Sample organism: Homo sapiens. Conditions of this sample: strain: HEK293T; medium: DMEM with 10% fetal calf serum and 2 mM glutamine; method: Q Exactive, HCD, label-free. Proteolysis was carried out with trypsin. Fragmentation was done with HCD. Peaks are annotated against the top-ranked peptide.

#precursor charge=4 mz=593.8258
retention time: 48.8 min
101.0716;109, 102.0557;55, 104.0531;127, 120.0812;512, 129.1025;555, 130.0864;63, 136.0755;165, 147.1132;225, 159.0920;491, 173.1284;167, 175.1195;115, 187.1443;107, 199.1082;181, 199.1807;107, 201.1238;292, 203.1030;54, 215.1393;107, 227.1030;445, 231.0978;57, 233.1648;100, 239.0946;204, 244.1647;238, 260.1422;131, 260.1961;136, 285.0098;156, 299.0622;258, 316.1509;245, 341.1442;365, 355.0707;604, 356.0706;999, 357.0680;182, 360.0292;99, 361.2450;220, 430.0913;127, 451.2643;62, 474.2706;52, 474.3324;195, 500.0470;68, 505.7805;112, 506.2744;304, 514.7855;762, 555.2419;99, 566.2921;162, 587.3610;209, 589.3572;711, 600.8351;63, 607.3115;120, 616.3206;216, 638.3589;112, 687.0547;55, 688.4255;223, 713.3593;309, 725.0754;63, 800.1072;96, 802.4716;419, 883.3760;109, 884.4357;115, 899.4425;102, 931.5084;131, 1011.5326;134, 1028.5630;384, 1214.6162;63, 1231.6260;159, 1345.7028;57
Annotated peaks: y1 (147.1132), y2 (260.1961), y3 (361.2450), y4 (474.3324), y5 (589.3572), y6 (688.4255), y7 (802.4716), y8 (931.5084), y9 (1028.5630), y9^2 (514.7855), b2 (260.1422), b4 (474.2706), b5 (587.3610), b11 (1231.6260), b11^2 (616.3206), y1-18 (129.1025), y1-17 (130.0864), y9-17 (1011.5326), y9-18^2 (505.7805), y9-17^2 (506.2744), b11-17 (1214.6162), b11-18^2 (607.3115), internal TVD (316.1509), internal PEN (341.1442), internal PENVD (555.2419), imm(Q) (101.0716), imm(E) (102.0557), imm(M) (104.0531)
Ranking:
- MKTILSNQTVDIPENVDITLK [99%]
Modified residues: none | Formula: C103H178N26O35S | Theoretical neutral mass: 2371.2669 Da | Share of listed intensity explained: 48% | Order taken from the database: M1-K2, T3-I4, S6-D11